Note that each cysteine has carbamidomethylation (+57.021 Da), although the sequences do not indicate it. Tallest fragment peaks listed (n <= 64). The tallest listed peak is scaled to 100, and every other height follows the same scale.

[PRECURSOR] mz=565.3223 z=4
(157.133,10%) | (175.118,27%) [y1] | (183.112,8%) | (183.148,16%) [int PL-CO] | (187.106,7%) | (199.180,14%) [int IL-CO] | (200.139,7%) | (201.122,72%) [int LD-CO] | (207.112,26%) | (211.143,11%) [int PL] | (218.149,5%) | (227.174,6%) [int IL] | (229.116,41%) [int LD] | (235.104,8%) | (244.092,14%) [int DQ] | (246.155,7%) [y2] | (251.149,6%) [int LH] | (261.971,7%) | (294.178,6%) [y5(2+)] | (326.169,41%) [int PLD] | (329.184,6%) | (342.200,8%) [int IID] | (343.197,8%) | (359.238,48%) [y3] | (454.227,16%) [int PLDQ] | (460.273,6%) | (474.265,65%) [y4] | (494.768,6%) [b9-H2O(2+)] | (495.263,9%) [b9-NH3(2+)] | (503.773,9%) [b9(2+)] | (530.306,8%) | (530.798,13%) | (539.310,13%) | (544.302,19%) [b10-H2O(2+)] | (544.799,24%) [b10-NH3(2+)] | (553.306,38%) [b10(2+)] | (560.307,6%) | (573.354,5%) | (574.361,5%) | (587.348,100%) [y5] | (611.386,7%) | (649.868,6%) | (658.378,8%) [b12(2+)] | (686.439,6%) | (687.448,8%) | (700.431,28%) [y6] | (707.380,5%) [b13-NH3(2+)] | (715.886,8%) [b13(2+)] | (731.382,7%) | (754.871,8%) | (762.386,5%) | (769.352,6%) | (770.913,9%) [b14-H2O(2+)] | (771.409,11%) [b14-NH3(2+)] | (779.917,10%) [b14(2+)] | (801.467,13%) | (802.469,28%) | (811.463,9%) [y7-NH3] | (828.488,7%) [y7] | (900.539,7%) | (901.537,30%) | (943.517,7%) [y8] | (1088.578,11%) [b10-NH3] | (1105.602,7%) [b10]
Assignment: QKNILHTGNVPLDQIIDIAR
Confidence: 0.99
Elemental formula: C99H168N30O30
Intensity explained: 72%
Bond coverage: 10 of 19
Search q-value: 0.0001
Protein: Large ribosomal subunit protein uL11 (TRIADDRAFT_63074, B3RKQ0)
Protein positions: 95-114
Stretches of unproven order: Q1-N9, P11-L12

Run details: Organism(s): Trichoplax sp. H2. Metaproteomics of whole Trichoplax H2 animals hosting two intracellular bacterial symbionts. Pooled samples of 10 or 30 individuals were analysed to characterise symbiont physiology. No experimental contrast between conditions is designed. Sample details: material: whole animals. Proteolytic enzyme: trypsin. Setup: Q Exactive, HCD.